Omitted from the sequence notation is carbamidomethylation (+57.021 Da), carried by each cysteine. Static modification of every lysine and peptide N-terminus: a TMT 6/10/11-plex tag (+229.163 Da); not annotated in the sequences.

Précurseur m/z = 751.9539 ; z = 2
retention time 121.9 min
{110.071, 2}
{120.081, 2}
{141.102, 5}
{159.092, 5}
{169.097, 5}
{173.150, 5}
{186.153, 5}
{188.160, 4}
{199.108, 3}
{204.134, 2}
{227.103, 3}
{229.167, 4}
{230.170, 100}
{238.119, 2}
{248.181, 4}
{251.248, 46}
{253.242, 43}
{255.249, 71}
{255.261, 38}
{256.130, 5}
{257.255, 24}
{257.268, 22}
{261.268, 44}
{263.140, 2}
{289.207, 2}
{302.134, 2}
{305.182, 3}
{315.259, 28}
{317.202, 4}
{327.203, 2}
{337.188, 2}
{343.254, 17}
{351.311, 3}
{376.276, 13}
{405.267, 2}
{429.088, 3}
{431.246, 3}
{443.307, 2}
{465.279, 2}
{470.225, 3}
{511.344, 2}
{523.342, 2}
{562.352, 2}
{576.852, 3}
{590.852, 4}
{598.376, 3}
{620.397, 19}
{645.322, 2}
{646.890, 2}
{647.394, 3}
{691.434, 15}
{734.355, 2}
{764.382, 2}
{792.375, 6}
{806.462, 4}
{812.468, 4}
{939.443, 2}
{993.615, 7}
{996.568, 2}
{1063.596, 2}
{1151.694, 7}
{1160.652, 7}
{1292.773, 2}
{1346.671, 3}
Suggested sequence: IPASVDAPFK 0.99
Matched intensity: 34%
Precursor neutral mass: 1501.893 Da
Order not fixed by the main ion series: none
Peaks accounted for:
  230.17 cleaved tag
  315.26 a1
  620.40 y3
  343.25 b1
  691.43 y4
  376.28 y1
  1160.65 y9
  812.47 b6
  806.46 y5
  598.38 b4
  511.34 b3
  523.34 y2
  120.08 immonium F
  1063.60 y8

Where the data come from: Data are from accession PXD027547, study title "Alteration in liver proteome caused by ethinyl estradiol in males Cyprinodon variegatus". Sample organism: Cyprinodon variegatus. Recorded for this sample: run type: fraction series; material: liver; sex: male; TMT mix: 5 ethinyl estradiol 100 ng/L pools and 5 solvent control (DMSO) pools; time: 7 days exposure. Proteolysis: trypsin. MS/MS acquired on LTQ Orbitrap Elite.